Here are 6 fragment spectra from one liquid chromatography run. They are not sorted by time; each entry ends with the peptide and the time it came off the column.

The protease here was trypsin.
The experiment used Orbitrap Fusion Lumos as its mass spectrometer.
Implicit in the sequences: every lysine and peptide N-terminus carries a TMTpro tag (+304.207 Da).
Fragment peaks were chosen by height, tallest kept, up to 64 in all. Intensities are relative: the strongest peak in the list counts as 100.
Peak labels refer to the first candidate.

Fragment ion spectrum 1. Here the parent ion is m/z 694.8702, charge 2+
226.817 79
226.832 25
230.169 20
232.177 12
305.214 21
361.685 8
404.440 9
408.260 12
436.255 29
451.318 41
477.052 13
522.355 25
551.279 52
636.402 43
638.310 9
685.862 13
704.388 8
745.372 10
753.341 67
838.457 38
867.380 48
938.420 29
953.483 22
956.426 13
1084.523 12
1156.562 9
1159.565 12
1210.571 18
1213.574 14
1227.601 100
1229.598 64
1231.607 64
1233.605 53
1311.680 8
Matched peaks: 451.32 y(1); 522.36 y(2); 636.40 y(3); 838.46 y(5); 953.48 y(6); 436.26 b(1); 551.28 b(2); 638.31 b(3); 753.34 b(4); 867.38 b(5); 938.42 b(6); 408.26 a(1); 685.86 parent-H2O 2+; 305.21 whole tag
Candidate: MN[Deamidated]SDNAK (99%)
RT (min): 38.3

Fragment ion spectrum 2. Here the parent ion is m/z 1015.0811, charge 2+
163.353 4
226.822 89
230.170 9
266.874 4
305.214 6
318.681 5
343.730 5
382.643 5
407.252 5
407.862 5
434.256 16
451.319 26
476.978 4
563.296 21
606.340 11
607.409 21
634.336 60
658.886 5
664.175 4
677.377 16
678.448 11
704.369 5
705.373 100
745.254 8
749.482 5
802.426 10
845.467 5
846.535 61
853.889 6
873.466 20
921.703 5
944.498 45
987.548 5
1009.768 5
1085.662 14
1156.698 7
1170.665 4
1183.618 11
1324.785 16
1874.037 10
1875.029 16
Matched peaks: 451.32 y(1); 607.41 y(3); 678.45 y(4); 749.48 y(5); 846.54 y(6); 1085.66 y(9); 1156.70 y(10); 1324.79 y(12); 434.26 b(1); 563.30 b(2); 634.34 b(3); 705.37 b(4); 802.43 b(5); 873.47 b(6); 944.50 b(7); 1183.62 b(10); 606.34 a(3); 677.38 a(4); 845.47 a(6); 305.21 whole tag
Candidate: Q[Deamidated]EAAPAAAPAPAAGVK (99%)
RT (min): 50.7

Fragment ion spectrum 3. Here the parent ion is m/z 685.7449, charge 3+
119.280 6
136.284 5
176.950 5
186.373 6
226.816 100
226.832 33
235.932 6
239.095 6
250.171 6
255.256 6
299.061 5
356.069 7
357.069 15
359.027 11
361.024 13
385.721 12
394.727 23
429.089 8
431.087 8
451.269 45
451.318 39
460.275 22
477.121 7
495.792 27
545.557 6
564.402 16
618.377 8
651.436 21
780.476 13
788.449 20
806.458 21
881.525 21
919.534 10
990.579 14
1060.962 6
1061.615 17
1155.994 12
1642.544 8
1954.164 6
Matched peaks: 451.32 y(1); 564.40 y(2); 651.44 y(3); 780.48 y(4); 881.53 y(5); 618.38 b(3); 806.46 b(5); 919.53 b(6); 990.58 b(7); 1061.62 b(8); 788.45 b(5)-H2O
Candidate: ALESTLAAITESLK (99%)
RT (min): 95.0

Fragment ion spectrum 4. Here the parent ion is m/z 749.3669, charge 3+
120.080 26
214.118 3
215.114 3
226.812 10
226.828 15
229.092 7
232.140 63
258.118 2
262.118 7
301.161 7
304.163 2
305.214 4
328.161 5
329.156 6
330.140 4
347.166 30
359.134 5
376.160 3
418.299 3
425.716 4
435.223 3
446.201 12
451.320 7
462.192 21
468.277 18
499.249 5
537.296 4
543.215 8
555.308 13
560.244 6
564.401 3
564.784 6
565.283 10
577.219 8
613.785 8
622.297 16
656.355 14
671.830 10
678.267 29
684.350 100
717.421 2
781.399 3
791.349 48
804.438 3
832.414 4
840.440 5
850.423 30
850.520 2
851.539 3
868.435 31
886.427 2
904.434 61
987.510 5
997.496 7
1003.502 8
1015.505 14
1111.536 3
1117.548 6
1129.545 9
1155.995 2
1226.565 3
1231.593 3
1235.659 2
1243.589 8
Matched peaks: 232.14 y(2); 347.17 y(3); 462.19 y(4); 577.22 y(5); 678.27 y(6); 791.35 y(7); 904.43 y(8); 1003.50 y(9); 1117.55 y(10); 1231.59 y(11); 468.28 b(1); 555.31 b(2); 684.35 b(3); 781.40 b(4); 868.44 b(5); 1015.51 b(6); 1129.55 b(7); 1243.59 b(8); 215.11 y(2)-NH3; 329.16 y(3)-H2O; 330.14 y(3)-NH3; 886.43 y(8)-H2O; 537.30 b(2)-H2O; 850.42 b(5)-H2O; 997.50 b(6)-H2O; 1111.54 b(7)-H2O; 1226.57 b(8)-NH3; 656.36 a(3); 840.44 a(5); 987.51 a(6); 214.12 int. NV; 229.09 int. NN; 262.12 int. FN; 328.16 int. NNV; 376.16 int. FNN; 446.20 int. PSFN; 560.24 int. PSFNN; 120.08 Imm-F; 305.21 whole tag
Candidate: YSEPSFNNVIITDDN[Deamidated]GR (99%)
RT (min): 69.9

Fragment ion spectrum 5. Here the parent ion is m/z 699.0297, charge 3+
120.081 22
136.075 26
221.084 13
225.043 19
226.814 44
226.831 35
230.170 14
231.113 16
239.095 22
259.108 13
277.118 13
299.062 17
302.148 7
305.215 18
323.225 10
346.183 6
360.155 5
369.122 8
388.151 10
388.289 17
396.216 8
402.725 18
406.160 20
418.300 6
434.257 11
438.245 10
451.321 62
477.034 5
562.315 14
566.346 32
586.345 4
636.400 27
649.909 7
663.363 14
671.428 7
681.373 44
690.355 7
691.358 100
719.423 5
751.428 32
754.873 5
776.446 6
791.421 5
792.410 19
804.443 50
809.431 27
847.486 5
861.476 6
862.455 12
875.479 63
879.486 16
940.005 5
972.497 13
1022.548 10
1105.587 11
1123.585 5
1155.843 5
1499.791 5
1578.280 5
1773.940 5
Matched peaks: 451.32 y(1); 566.35 y(2); 681.37 y(3); 809.43 y(4); 972.50 y(5); 434.26 b(1); 562.32 b(3); 691.36 b(4); 804.44 b(5); 875.48 b(6); 1022.55 b(7); 663.36 y(3)-H2O; 791.42 y(4)-H2O; 792.41 y(4)-NH3; 396.22 y(4)-H2O 2+; 1105.59 b(8)-H2O; 776.45 a(5); 847.49 a(6); 120.08 Imm-F; 136.08 Imm-Y; 305.22 whole tag
Candidate: EGAELAFTYQN[Deamidated]DK (98%)
RT (min): 67.7

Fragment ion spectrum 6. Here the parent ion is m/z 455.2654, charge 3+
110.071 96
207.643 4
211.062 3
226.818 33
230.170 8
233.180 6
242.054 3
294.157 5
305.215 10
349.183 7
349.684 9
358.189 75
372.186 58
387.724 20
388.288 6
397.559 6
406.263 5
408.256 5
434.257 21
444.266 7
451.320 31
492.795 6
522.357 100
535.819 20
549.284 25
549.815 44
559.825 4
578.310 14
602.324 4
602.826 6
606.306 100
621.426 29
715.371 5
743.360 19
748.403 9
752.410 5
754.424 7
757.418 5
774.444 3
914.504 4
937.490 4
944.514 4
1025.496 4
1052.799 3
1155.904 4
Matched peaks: 451.32 y(1); 522.36 y(2); 621.43 y(3); 408.26 y(5) 2+; 434.26 b(1); 549.28 b(2); 606.31 b(3); 743.36 b(4); 372.19 b(4) 2+; 406.26 a(1); 578.31 a(3); 715.37 a(4); 294.16 int. GHV; 110.07 Imm-H; 305.22 whole tag
Candidate: EN[Deamidated]GHVAK (99%)
RT (min): 32.3